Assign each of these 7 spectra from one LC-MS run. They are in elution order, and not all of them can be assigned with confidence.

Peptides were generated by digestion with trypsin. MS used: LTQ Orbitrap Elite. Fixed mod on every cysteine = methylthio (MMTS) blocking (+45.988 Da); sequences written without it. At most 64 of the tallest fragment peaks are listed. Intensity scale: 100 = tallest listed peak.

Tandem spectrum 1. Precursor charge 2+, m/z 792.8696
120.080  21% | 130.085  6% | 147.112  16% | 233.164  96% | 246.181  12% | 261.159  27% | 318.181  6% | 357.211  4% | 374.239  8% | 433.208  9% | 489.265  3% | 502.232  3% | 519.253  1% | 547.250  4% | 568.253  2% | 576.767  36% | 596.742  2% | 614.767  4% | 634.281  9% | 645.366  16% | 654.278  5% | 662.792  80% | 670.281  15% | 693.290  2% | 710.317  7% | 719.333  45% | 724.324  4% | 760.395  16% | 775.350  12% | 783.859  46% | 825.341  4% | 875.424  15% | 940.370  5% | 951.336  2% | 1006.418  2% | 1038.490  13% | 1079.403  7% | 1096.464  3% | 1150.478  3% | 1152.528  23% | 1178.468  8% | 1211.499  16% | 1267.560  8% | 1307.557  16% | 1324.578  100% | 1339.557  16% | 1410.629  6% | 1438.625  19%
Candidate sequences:
* FIGDNYDDRDQVK [high]
Theoretical neutral mass: 1583.7216 Da
Specificity: one end was not made by the enzyme
Order not fixed by the main ion series: none
Identified fragments:
120.080  21% = imm F | 130.085  6% = y_1-NH3 | 147.112  16% = y_1 | 233.164  96% = a_2 | 246.181  12% = y_2 | 261.159  27% = b_2 | 318.181  6% = b_3 | 357.211  4% = y_3-NH3 | 374.239  8% = y_3 | 433.208  9% = b_4 | 489.265  3% = y_4 | 502.232  3% = none | 519.253  1% = a_5 | 547.250  4% = b_5 | 568.253  2% = y_9-NH3++ | 576.767  36% = y_9++ | 596.742  2% = none | 614.767  4% = none | 634.281  9% = y_10++ | 645.366  16% = y_5 | 654.278  5% = y_11-NH3++ | 662.792  80% = y_11++ | 670.281  15% = b_11++ | 693.290  2% = b_6-NH3 | 710.317  7% = b_6 | 719.333  45% = y_12++ | 724.324  4% = none | 760.395  16% = y_6 | 775.350  12% = none | 783.859  46% = precursor-H2O++ | 825.341  4% = b_7 | 875.424  15% = y_7 | 940.370  5% = b_8 | 951.336  2% = none | 1006.418  2% = none | 1038.490  13% = y_8 | 1079.403  7% = none | 1096.464  3% = b_9 | 1150.478  3% = none | 1152.528  23% = y_9 | 1178.468  8% = none | 1211.499  16% = b_10 | 1267.560  8% = y_10 | 1307.557  16% = y_11-NH3 | 1324.578  100% = y_11 | 1339.557  16% = b_11 | 1410.629  6% = a_12 | 1438.625  19% = b_12

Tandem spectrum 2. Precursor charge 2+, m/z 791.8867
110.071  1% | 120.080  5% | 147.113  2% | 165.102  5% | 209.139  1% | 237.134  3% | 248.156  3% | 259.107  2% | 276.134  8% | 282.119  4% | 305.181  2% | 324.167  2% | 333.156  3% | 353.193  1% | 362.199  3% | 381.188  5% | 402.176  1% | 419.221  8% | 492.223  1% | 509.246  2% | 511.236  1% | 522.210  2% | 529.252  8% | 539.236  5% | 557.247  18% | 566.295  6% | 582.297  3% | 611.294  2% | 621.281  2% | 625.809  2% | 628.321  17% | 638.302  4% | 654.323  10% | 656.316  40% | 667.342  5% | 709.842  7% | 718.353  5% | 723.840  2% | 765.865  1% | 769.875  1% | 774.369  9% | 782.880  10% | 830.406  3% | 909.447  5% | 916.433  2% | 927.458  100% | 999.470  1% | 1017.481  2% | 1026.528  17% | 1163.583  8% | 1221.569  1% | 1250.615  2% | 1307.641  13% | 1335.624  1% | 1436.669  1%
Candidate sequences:
* FQGSHVPYTFGGGTK [high]
Theoretical neutral mass: 1581.7576 Da
Specificity: one end was not made by the enzyme
Order not fixed by the main ion series: none
Identified fragments:
110.071  1% = imm H | 120.080  5% = imm F | 147.113  2% = y_1 | 165.102  5% = none | 209.139  1% = internal HV-CO | 237.134  3% = internal HV | 248.156  3% = none | 259.107  2% = b_2-NH3 | 276.134  8% = b_2 | 282.119  4% = internal GSH | 305.181  2% = y_3 | 324.167  2% = internal SHV | 333.156  3% = b_3 | 353.193  1% = none | 362.199  3% = y_4 | 381.188  5% = internal GSHV | 402.176  1% = b_4-H2O | 419.221  8% = y_5 | 492.223  1% = none | 509.246  2% = b_9++ | 511.236  1% = none | 522.210  2% = none | 529.252  8% = a_5 | 539.236  5% = b_5-H2O | 557.247  18% = b_5 | 566.295  6% = y_6 | 582.297  3% = y_11++ | 611.294  2% = b_11++ | 621.281  2% = none | 625.809  2% = y_12++ | 628.321  17% = a_6 | 638.302  4% = b_6-H2O | 654.323  10% = y_13++ | 656.316  40% = b_6 | 667.342  5% = y_7 | 709.842  7% = none | 718.353  5% = y_14++ | 723.840  2% = none | 765.865  1% = none | 769.875  1% = none | 774.369  9% = none | 782.880  10% = precursor-H2O++ | 830.406  3% = y_8 | 909.447  5% = y_9-H2O | 916.433  2% = b_8 | 927.458  100% = y_9 | 999.470  1% = b_9-H2O | 1017.481  2% = b_9 | 1026.528  17% = y_10 | 1163.583  8% = y_11 | 1221.569  1% = b_11 | 1250.615  2% = y_12 | 1307.641  13% = y_13 | 1335.624  1% = b_13 | 1436.669  1% = b_14

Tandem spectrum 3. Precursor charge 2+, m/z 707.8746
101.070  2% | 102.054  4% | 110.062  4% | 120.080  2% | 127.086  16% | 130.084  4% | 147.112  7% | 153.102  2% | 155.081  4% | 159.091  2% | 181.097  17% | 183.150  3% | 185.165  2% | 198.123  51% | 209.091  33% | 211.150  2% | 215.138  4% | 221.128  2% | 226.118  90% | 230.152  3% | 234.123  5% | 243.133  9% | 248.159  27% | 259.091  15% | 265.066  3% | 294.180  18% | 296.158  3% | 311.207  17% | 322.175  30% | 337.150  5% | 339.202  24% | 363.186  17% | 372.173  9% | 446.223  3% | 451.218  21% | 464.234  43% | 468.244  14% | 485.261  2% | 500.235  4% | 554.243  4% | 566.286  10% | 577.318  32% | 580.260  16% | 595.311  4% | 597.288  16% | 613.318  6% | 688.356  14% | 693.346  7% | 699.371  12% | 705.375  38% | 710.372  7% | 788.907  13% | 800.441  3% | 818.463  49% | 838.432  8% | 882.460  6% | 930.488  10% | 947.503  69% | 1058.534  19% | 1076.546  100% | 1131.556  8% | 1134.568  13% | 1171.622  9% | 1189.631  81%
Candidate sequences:
* [Delta:H(2)C(2)]-QALEELQITDTK [fairly high]
Theoretical neutral mass: 1413.7351 Da
Order not fixed by the main ion series: none
Identified fragments:
101.070  2% = imm Q | 102.054  4% = imm E | 110.062  4% = none | 120.080  2% = none | 127.086  16% = a_1 | 130.084  4% = none | 147.112  7% = y_1 | 153.102  2% = none | 155.081  4% = b_1 | 159.091  2% = none | 181.097  17% = none | 183.150  3% = none | 185.165  2% = none | 198.123  51% = a_2 | 209.091  33% = b_2-NH3 | 211.150  2% = none | 215.138  4% = internal IT | 221.128  2% = none | 226.118  90% = b_2 | 230.152  3% = y_2-H2O | 234.123  5% = none | 243.133  9% = internal LE | 248.159  27% = y_2 | 259.091  15% = internal EE | 265.066  3% = none | 294.180  18% = none | 296.158  3% = none | 311.207  17% = a_3 | 322.175  30% = b_3-NH3 | 337.150  5% = none | 339.202  24% = b_3 | 363.186  17% = y_3 | 372.173  9% = internal LEE | 446.223  3% = y_4-H2O | 451.218  21% = b_4-NH3 | 464.234  43% = y_4 | 468.244  14% = b_4 | 485.261  2% = internal LEEL | 500.235  4% = internal EELQ | 554.243  4% = none | 566.286  10% = none | 577.318  32% = y_5 | 580.260  16% = b_5-NH3 | 595.311  4% = none | 597.288  16% = b_5 | 613.318  6% = none | 688.356  14% = y_6-NH3 | 693.346  7% = b_6-NH3 | 699.371  12% = none | 705.375  38% = y_6 | 710.372  7% = b_6 | 788.907  13% = none | 800.441  3% = y_7-H2O | 818.463  49% = y_7 | 838.432  8% = b_7 | 882.460  6% = none | 930.488  10% = none | 947.503  69% = y_8 | 1058.534  19% = y_9-H2O | 1076.546  100% = y_9 | 1131.556  8% = none | 1134.568  13% = none | 1171.622  9% = y_10-H2O | 1189.631  81% = y_10

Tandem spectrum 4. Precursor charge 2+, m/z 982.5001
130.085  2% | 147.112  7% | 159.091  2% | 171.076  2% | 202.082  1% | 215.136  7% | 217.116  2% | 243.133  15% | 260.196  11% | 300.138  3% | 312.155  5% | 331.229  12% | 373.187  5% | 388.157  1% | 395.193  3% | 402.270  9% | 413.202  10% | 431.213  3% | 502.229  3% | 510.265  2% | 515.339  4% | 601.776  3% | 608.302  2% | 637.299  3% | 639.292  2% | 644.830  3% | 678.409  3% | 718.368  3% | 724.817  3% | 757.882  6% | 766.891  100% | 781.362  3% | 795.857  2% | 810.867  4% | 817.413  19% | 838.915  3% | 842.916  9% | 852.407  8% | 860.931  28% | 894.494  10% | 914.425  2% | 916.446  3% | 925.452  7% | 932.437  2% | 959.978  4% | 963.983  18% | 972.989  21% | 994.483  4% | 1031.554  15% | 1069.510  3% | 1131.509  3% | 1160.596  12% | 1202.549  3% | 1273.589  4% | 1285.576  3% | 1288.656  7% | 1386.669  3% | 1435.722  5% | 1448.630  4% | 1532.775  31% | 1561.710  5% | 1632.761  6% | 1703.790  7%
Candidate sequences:
* LESTPFQEHSEYLAALK with an M+1 precursor [high]
Theoretical neutral mass: 1961.9735 Da
Order not fixed by the main ion series: S10-E11
Identified fragments:
130.085  2% = y_1-NH3 | 147.112  7% = y_1 | 159.091  2% = none | 171.076  2% = none | 202.082  1% = none | 215.136  7% = a_2 | 217.116  2% = none | 243.133  15% = b_2 | 260.196  11% = y_2 | 300.138  3% = none | 312.155  5% = b_3-H2O | 331.229  12% = y_3 | 373.187  5% = internal PFQ | 388.157  1% = none | 395.193  3% = none | 402.270  9% = y_4 | 413.202  10% = b_4-H2O | 431.213  3% = b_4 | 502.229  3% = internal PFQE | 510.265  2% = none | 515.339  4% = none | 601.776  3% = none | 608.302  2% = none | 637.299  3% = none | 639.292  2% = internal PFQEH | 644.830  3% = y_11++ | 678.409  3% = y_6 | 718.368  3% = y_12++ | 724.817  3% = b_12++ | 757.882  6% = y_13-H2O++ | 766.891  100% = y_13++ | 781.362  3% = b_13++ | 795.857  2% = none | 810.867  4% = none | 817.413  19% = y_14++ | 838.915  3% = none | 842.916  9% = none | 852.407  8% = b_15++ | 860.931  28% = y_15++ | 894.494  10% = y_8 | 914.425  2% = b_8-H2O | 916.446  3% = y_16-H2O++ | 925.452  7% = y_16++ | 932.437  2% = b_8 | 959.978  4% = none | 963.983  18% = none | 972.989  21% = precursor-H2O++ | 994.483  4% = none | 1031.554  15% = y_9 | 1069.510  3% = none | 1131.509  3% = none | 1160.596  12% = y_10 | 1202.549  3% = none | 1273.589  4% = none | 1285.576  3% = b_11 | 1288.656  7% = y_11 | 1386.669  3% = none | 1435.722  5% = y_12 | 1448.630  4% = b_12 | 1532.775  31% = y_13 | 1561.710  5% = b_13 | 1632.761  6% = b_14 | 1703.790  7% = b_15

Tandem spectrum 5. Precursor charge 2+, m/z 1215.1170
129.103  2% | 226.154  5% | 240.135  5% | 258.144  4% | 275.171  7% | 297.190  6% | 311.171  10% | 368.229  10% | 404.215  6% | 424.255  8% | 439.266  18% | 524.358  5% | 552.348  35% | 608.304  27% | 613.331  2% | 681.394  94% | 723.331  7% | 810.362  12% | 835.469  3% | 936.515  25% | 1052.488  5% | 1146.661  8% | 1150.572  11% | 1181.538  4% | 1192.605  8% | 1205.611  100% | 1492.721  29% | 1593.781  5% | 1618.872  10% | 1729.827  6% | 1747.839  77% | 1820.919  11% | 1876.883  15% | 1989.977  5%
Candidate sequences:
* KPAAAIEPGTPITEELSN[Deamidated]GFEQK with an M+1 precursor [fairly high]
Theoretical neutral mass: 2427.2169 Da
Order not fixed by the main ion series: P8-G9, P11-I12, E15-L16, G19-F20, Q22-K23
Identified fragments:
129.103  2% = y_1-H2O | 226.154  5% = b_2 | 240.135  5% = internal PAA | 258.144  4% = y_2-NH3 | 275.171  7% = y_2 | 297.190  6% = b_3 | 311.171  10% = internal PAAA | 368.229  10% = b_4 | 404.215  6% = y_3 | 424.255  8% = internal PAAAI | 439.266  18% = b_5 | 524.358  5% = a_6 | 552.348  35% = b_6 | 608.304  27% = y_5 | 613.331  2% = none | 681.394  94% = b_7 | 723.331  7% = y_6 | 810.362  12% = y_7 | 835.469  3% = b_9 | 936.515  25% = b_10 | 1052.488  5% = y_9 | 1146.661  8% = b_12 | 1150.572  11% = y_22++ | 1181.538  4% = y_10 | 1192.605  8% = none | 1205.611  100% = precursor-H2O++ | 1492.721  29% = y_13 | 1593.781  5% = y_14 | 1618.872  10% = b_16 | 1729.827  6% = y_16-H2O | 1747.839  77% = y_16 | 1820.919  11% = b_18 | 1876.883  15% = y_17 | 1989.977  5% = y_18

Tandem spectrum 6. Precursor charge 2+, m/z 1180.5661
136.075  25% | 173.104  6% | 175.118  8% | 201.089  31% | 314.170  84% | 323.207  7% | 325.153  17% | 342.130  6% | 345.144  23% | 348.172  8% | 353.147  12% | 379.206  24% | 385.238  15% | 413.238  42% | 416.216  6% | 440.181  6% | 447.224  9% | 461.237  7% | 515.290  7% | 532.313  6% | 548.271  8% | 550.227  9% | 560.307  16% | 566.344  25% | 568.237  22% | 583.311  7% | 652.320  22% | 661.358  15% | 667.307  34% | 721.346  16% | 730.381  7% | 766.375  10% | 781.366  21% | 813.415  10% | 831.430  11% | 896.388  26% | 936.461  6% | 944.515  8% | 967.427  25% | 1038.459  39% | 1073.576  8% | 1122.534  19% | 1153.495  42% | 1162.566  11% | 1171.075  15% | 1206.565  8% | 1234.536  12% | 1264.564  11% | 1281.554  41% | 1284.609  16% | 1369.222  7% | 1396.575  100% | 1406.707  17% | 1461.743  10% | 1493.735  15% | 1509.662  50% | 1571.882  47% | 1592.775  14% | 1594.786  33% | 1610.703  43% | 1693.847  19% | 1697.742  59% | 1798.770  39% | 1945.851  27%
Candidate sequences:
* AEVIFTSTLN[Deamidated]QDAADESWGFR with an M+2 precursor [fairly high]
Theoretical neutral mass: 2357.0812 Da
Protein match: Beta/gamma crystallin 'Greek key' domain-containing protein (POCTA_138.1.T0990054, A0A8S1WMB5)
Position in protein: 514-534
Order not fixed by the main ion series: A1-E2, V3-I4, S17-W18, G19-F20
Identified fragments:
136.075  25% = none | 173.104  6% = none | 175.118  8% = y_1 | 201.089  31% = b_2 | 314.170  84% = none | 323.207  7% = none | 325.153  17% = none | 342.130  6% = none | 345.144  23% = none | 348.172  8% = none | 353.147  12% = none | 379.206  24% = y_3 | 385.238  15% = none | 413.238  42% = b_4 | 416.216  6% = none | 440.181  6% = none | 447.224  9% = none | 461.237  7% = none | 515.290  7% = none | 532.313  6% = a_5 | 548.271  8% = y_4-NH3 | 550.227  9% = none | 560.307  16% = b_5 | 566.344  25% = none | 568.237  22% = y_10-H2O++ | 583.311  7% = none | 652.320  22% = y_5 | 661.358  15% = b_6 | 667.307  34% = none | 721.346  16% = none | 730.381  7% = b_7-H2O | 766.375  10% = none | 781.366  21% = y_6 | 813.415  10% = none | 831.430  11% = b_8-H2O | 896.388  26% = y_7 | 936.461  6% = none | 944.515  8% = b_9-H2O | 967.427  25% = y_8 | 1038.459  39% = y_9 | 1073.576  8% = none | 1122.534  19% = none | 1153.495  42% = y_10 | 1162.566  11% = none | 1171.075  15% = none | 1206.565  8% = none | 1234.536  12% = none | 1264.564  11% = none | 1281.554  41% = y_11 | 1284.609  16% = none | 1369.222  7% = none | 1396.575  100% = y_12 | 1406.707  17% = none | 1461.743  10% = none | 1493.735  15% = none | 1509.662  50% = y_13 | 1571.882  47% = none | 1592.775  14% = none | 1594.786  33% = none | 1610.703  43% = y_14 | 1693.847  19% = none | 1697.742  59% = y_15 | 1798.770  39% = y_16 | 1945.851  27% = y_17

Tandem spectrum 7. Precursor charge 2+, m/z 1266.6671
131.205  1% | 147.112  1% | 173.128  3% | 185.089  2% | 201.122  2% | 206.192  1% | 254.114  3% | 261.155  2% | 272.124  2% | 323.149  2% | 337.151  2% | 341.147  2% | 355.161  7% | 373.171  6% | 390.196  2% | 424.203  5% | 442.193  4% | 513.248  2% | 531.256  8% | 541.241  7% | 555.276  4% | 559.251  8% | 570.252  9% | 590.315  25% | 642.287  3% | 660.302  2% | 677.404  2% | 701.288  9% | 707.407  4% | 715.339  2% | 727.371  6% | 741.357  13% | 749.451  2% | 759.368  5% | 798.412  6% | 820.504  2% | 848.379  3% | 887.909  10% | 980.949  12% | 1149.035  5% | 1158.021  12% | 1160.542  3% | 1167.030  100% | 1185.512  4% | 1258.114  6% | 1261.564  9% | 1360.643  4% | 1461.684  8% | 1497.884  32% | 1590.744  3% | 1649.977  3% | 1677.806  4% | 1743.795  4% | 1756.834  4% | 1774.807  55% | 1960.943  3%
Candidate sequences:
* QTQTQMFSTPPQQ[Ammonia-loss]LILGIIYNK [very low]
* QTQTQMFSTPPQ[Ammonia-loss]QLILGIIYNK [very low]
* QTQTQ[Ammonia-loss]MFSTPPQQLILGIIYNK [very low]
* Q[Ammonia-loss]TQTQMFSTPPQQLILGIIYNK [very low]
Positional isomers that this scan does not fully resolve.
Identified fragments (first sequence):
131.205  1% = none | 147.112  1% = y_1 | 173.128  3% = none | 185.089  2% = none | 201.122  2% = none | 206.192  1% = none | 254.114  3% = none | 261.155  2% = y_2 | 272.124  2% = none | 323.149  2% = none | 337.151  2% = none | 341.147  2% = b_3-NH3 | 355.161  7% = none | 373.171  6% = none | 390.196  2% = none | 424.203  5% = none | 442.193  4% = b_4-NH3 | 513.248  2% = none | 531.256  8% = none | 541.241  7% = none | 555.276  4% = none | 559.251  8% = none | 570.252  9% = b_5-NH3 | 590.315  25% = none | 642.287  3% = none | 660.302  2% = none | 677.404  2% = none | 701.288  9% = b_6-NH3 | 707.407  4% = y_6 | 715.339  2% = none | 727.371  6% = none | 741.357  13% = none | 749.451  2% = none | 759.368  5% = none | 798.412  6% = none | 820.504  2% = y_7 | 848.379  3% = none | 887.909  10% = none | 980.949  12% = none | 1149.035  5% = none | 1158.021  12% = none | 1160.542  3% = none | 1167.030  100% = none | 1185.512  4% = none | 1258.114  6% = none | 1261.564  9% = none | 1360.643  4% = none | 1461.684  8% = none | 1497.884  32% = none | 1590.744  3% = none | 1649.977  3% = none | 1677.806  4% = none | 1743.795  4% = none | 1756.834  4% = none | 1774.807  55% = none | 1960.943  3% = none